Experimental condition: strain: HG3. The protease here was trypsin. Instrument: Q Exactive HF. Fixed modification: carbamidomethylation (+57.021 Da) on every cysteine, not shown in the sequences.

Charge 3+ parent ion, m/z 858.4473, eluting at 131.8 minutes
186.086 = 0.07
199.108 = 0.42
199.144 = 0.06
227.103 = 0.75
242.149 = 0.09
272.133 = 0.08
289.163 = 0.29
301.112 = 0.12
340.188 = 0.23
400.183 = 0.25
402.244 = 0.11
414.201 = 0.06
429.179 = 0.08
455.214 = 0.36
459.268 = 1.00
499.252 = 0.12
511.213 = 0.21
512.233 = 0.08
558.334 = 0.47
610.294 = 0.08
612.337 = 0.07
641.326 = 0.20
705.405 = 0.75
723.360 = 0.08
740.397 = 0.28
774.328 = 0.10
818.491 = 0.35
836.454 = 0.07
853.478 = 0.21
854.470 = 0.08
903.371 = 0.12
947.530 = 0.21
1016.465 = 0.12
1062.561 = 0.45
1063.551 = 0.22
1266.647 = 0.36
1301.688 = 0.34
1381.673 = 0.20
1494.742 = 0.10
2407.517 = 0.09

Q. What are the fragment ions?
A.
459.27 → y4
705.41 → y6
227.10 → int. PE
558.33 → y5
1062.56 → y9
199.11 → int. PE-CO
1266.65 → y11
455.21 → int. PELD
818.49 → y7
289.16 → y2
740.40 → b7
400.18 → int. DGQV
340.19 → int. IPE
853.48 → b8
947.53 → y8
1381.67 → y12
641.33 → b6
301.11 → int. QDG
402.24 → y3
1494.74 → y13
242.15 → b2
272.13 → y2-NH3
512.23 → int. PELDG
723.36 → b7-NH3
836.45 → b8-NH3
186.09 → int. GQ
199.14 → int. VV
414.20 → b4

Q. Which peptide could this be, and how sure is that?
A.
1) IQDGQVVIPELDGFDELFVGINR (0.99)

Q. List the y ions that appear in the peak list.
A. y2, y3, y4, y5, y6, y7, y8, y9, y11, y12 and y13.

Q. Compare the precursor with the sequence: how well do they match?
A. A theoretical m/z of 858.4464 puts the error at +1.1 ppm.